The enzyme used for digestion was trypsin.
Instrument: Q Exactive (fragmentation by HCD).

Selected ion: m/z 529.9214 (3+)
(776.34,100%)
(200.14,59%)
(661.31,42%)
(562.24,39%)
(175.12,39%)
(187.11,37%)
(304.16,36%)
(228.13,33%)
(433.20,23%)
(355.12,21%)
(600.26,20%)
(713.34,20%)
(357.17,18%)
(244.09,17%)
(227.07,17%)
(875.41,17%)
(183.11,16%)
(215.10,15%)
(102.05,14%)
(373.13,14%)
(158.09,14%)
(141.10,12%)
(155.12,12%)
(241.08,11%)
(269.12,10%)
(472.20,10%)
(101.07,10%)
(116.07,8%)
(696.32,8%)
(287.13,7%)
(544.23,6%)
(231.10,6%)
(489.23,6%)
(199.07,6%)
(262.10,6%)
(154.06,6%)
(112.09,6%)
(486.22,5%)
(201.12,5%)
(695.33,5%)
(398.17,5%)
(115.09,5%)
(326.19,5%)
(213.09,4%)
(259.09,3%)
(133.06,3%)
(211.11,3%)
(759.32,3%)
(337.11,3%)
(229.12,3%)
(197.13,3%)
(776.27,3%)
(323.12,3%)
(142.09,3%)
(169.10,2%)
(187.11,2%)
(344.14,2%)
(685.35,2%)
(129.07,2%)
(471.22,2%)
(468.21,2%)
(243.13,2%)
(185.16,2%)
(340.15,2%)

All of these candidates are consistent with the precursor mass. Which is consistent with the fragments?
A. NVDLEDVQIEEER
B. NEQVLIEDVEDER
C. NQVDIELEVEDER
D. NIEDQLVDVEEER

NIEDQLVDVEEER, listed as D.

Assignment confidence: 0.99
Explained peaks: 101.07 (immonium Q), 102.05 (immonium E), 112.09 (immonium R-NH3), 158.09 (y1-NH3), 175.12 (y1), 187.11 (internal-VD-CO), 200.14 (a2), 201.12 (internal-VE-CO), 211.11 (b2-NH3), 215.10 (internal-VD), 228.13 (b2), 229.12 (internal-VE), 231.10 (internal-EE-CO), 241.08 (internal-EE-H2O), 243.13 (internal-IE), 244.09 (internal-DQ), 259.09 (internal-EE), 287.13 (y2-NH3), 304.16 (y2), 340.15 (b3-NH3), 344.14 (internal-DVE), 355.12 (internal-EDQ-H2O), 357.17 (b3), 373.13 (internal-EDQ), 433.20 (y3), 472.20 (b4), 486.22 (internal-IEDQ), 544.23 (y4-H2O), 562.24 (y4), 600.26 (b5), 661.31 (y5), 685.35 (a6), 695.33 (b6-H2O), 696.32 (b6-NH3), 713.34 (b6), 759.32 (y6-NH3), 776.34 (y6), 875.41 (y7)